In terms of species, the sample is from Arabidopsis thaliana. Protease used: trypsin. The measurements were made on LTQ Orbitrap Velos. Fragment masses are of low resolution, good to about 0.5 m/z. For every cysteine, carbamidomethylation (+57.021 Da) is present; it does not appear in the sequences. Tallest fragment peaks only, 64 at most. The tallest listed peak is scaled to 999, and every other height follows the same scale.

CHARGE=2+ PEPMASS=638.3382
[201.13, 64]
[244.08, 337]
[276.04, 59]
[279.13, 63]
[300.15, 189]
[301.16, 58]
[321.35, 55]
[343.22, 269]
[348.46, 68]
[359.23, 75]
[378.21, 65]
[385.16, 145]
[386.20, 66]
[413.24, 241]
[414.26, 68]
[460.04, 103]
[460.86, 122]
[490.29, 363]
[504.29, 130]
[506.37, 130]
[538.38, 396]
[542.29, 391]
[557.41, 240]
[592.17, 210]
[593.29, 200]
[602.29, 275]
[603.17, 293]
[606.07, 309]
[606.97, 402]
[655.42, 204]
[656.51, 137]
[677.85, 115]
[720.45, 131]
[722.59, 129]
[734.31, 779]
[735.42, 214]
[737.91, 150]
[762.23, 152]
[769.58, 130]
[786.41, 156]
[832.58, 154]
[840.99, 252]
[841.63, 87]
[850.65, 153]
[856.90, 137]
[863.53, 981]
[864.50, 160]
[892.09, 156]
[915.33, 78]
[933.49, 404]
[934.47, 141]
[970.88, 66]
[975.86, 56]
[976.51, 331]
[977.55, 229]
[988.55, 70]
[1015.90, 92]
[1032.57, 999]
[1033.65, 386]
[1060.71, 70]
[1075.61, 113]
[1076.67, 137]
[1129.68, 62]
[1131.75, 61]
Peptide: AEVLELMM[+15.9949]VPK (98%)
Mods: oxidation on M8
Formula: C56H98N12O17S2
Calculated monoisotopic mass: 1274.6614 Da
Precursor mass error: +0.3 ppm
Backbone bonds with an ion: 9 of 10
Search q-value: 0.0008
Stretches of unproven order: A1-E2
Assigned peaks:
ion	m/z
b_2	201.13
y_2	244.08
b_3	300.15
y_3	343.22
a_4	385.16
b_4	413.24
b_4 M+1	414.26
y_4	490.29
y_9(2+)	538.38
b_5	542.29
b_6	655.42
y_6	734.31
y_6 M+1	735.42
b_7	786.41
y_7	863.53
y_7 M+1	864.50
b_8-H2O	915.33
b_8	933.49
b_8 M+1	934.47
y_8	976.51
y_8 M+1	977.55
b_9	1032.57
b_9 M+1	1033.65
y_9	1075.61
b_10	1129.68